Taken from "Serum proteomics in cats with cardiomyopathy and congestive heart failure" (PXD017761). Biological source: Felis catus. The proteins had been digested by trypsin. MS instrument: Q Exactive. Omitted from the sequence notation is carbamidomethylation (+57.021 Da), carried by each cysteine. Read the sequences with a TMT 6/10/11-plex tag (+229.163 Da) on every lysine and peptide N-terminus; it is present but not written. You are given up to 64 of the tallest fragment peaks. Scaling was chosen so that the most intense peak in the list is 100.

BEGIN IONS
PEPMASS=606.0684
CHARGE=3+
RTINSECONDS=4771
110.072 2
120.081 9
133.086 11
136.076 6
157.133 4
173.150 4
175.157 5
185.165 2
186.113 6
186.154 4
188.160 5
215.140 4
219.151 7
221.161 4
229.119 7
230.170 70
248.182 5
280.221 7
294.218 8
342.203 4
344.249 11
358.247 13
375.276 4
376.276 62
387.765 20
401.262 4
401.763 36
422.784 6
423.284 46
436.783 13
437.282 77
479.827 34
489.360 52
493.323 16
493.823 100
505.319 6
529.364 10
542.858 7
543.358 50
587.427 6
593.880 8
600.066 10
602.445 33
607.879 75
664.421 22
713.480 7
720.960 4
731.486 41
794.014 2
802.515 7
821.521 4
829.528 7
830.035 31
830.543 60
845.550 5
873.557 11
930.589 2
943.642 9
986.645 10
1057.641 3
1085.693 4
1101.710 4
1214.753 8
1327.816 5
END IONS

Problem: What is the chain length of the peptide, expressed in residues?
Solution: It contains 10 residues.

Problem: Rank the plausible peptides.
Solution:
#1 KQSALVELLK [0.99]

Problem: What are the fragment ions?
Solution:
493.823  b5(2+)
437.282  b4(2+)
607.879  b7(2+)
230.170  cleaved tag
376.276  y1
489.360  y2
543.358  b6(2+)
731.486  y4
401.763  b3(2+)
602.445  y3
664.421  b8(2+)
358.247  b2(2+)
873.557  b4
600.066  precursor-H2O(3+)
986.645  b5
943.642  y6
294.218  b1(2+)
1214.753  b7
229.119  int VE
713.480  y4-H2O
802.515  b3
587.427  b1
720.960  b9(2+)
342.203  int LVE
1101.710  y8